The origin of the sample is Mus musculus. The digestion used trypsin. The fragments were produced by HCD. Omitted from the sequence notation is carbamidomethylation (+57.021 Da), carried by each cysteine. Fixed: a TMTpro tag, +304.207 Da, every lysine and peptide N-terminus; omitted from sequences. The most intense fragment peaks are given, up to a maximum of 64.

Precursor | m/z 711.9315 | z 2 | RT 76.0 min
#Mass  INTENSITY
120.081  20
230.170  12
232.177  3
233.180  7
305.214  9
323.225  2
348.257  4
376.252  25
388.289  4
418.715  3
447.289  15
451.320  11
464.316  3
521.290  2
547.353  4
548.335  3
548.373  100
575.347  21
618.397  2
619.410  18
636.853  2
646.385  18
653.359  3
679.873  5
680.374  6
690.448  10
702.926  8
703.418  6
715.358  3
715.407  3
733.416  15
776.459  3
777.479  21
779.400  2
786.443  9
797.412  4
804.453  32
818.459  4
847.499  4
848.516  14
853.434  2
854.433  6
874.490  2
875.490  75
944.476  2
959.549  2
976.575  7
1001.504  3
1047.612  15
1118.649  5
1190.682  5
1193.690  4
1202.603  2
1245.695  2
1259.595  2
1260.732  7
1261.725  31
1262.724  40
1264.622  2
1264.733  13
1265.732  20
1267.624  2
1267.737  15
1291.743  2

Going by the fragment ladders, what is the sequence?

The precursor has m/z 711.9315 and charge 2+, which gives a neutral mass of 1421.848 Da.

y series, reading in from the C-terminus, initial value water plus a proton (19.018):
y1 451.320: +432.302 = K(+304.21)
y2 548.373: +97.053 = P
y3 619.410: +71.037 = A
y4 690.448: +71.038 = A
y5 777.479: +87.031 = S
y6 848.516: +71.037 = A
y7 976.575: +128.059 = Q
y8 1047.612: +71.037 = A
Delta mass, final y ion to intact peptide (MH+): 375.24 = A with the terminal +304.21

Start at 1.007 (a proton) and follow the b series from the N-terminus:
b1 376.252: +375.245 = A with the terminal +304.21
b2 447.289: +71.037 = A
b3 575.347: +128.058 = Q
b4 646.385: +71.038 = A
b5 733.416: +87.031 = S
b6 804.453: +71.037 = A
b7 875.490: +71.037 = A
Gap between the last b ion and the whole peptide (MH+, less water): 529.36 = maybe K(+304.21) + P; order not shown

Spectrum assigned to AAQASAAPK (calc. 1421.849 Da).

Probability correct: 99%
Fragment matches: 451.32 is y(1), 548.37 is y(2), 619.41 is y(3), 690.45 is y(4), 777.48 is y(5), 848.52 is y(6), 976.58 is y(7), 1047.61 is y(8), 376.25 is b(1), 447.29 is b(2), 575.35 is b(3), 646.39 is b(4), 733.42 is b(5), 804.45 is b(6), 875.49 is b(7), 959.55 is y(7)-17, 715.41 is b(5)-18, 786.44 is b(6)-18, 348.26 is a(1), 547.35 is a(3), 776.46 is a(6), 847.50 is a(7), 702.93 is p-18(2+), 703.42 is p-17(2+), 305.21 is cleaved tag